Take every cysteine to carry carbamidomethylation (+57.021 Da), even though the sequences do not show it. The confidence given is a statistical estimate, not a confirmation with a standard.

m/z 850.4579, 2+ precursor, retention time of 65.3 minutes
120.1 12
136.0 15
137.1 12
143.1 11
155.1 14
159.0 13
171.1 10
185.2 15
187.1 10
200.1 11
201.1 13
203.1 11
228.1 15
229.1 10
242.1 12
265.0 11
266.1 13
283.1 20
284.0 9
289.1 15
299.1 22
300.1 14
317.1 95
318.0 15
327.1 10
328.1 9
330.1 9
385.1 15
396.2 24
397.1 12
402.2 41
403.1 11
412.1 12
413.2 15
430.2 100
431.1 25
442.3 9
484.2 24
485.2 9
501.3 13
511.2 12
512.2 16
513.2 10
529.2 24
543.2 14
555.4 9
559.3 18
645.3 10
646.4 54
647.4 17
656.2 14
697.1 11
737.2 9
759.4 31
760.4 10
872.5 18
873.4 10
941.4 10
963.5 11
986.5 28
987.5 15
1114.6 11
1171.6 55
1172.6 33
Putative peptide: DSNLVGQNIISYLQK[+8.0142]
Confidence in the match: confident
PTMs: a heavy SILAC label on K15
Molecular formula: C68[13C]6H122N18[15N]2O25
Theoretical neutral mass: 1698.9032 Da
Bonds covered: 13 of 14
Protein: Coatomer subunit alpha (COP1, P53622)
Location: 621-635
Precursor neutral mass: 1698.901 Da
Order not shown by the fragments: D1-S2
Explained peaks: 430.2 is b4; 317.1 is b3; 1171.6 is y10; 646.4 is y5; 402.2 is a4; 1172.6 is y10 iso1; 759.4 is y6; 986.5 is y8; 431.1 is b4 iso1; 396.2 is y3; 529.2 is b5; 299.1 is b3-H2O; 283.1 is y2; 872.5 is y7; 559.3 is y4; 647.4 is y5 iso1; 512.2 is b5-NH3; 413.2 is b4-NH3; 136.0 is immonium Y; 289.1 is a3; 987.5 is y8 iso1; 155.1 is y1; 266.1 is y2-NH3; 501.3 is a5; 511.2 is b5-H2O; 412.1 is b4-H2O; 203.1 is b2; 1114.6 is y9; 873.4 is y7 iso1; 941.4 is b9; 760.4 is y6 iso1

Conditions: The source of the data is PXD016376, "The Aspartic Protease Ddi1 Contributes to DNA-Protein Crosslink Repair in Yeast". The sample material stems from Saccharomyces cerevisiae. The sample: material: chromatin fraction. Protease for the digest: trypsin. Run on Orbitrap Fusion, fragmented with HCD. Fragment m/z values are accurate only to about 0.5.